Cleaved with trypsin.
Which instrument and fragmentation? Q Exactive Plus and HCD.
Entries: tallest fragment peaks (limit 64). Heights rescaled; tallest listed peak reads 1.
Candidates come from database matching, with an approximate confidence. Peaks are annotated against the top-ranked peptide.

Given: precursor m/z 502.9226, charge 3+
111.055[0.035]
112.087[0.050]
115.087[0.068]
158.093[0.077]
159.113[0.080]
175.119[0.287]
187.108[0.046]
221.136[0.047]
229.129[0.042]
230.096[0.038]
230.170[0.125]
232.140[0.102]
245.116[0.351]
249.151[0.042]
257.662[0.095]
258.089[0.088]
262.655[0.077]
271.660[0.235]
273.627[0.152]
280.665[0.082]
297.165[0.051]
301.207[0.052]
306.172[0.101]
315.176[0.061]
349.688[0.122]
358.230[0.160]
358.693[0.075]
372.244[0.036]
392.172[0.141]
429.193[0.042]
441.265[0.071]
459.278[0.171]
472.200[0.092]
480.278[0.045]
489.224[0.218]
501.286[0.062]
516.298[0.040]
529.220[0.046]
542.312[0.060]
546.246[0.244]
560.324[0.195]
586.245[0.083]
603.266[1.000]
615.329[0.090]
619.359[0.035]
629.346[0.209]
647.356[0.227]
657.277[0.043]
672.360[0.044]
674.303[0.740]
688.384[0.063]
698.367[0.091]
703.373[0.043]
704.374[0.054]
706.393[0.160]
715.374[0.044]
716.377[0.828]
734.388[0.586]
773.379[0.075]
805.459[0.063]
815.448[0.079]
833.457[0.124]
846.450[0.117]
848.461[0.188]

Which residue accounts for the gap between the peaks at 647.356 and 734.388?
Gap 87.032: serine (S), residue mass 87.032.

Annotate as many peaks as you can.
  175.119 y1 +R
  232.140 y2 +G
  392.172 y3 +C[+57.0215]
  489.224 y4 +P
  245.116 y4 2+
  546.246 y5 +G
  273.627 y5 2+
  603.266 y6 +G
  674.303 y7 +A
  773.379 y8 +V
  358.230 b1 +[+229.1629]-Q
  459.278 b2 +T
  560.324 b3 +T
  647.356 b4 +S
  734.388 b5 +S
  833.457 b6 +V
  158.093 y1-NH3
  472.200 y4-NH3
  529.220 y5-NH3
  586.245 y6-NH3
  657.277 y7-NH3
  441.265 b2-H2O
  542.312 b3-H2O
  629.346 b4-H2O
  716.377 b5-H2O
  815.448 b6-H2O
  619.359 a4
  706.393 a5
  805.459 a6
  159.113 internal SV-CO
  187.108 internal SV
  230.096 internal PC[+57.0215]-CO
  258.089 internal PC[+57.0215]
  112.087 imm. R-NH3
  230.170 intact tag

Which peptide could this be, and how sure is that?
{"[+229.1629]-QTTSSVAGGPC[+57.0215]GR": "confident, 99%"}

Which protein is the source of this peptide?
Keratin, type I cytoskeletal 19 (KRT19, O93256), residues 8 to 20 (not unique: other genes encoding it, 1).

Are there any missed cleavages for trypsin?
Count: 0.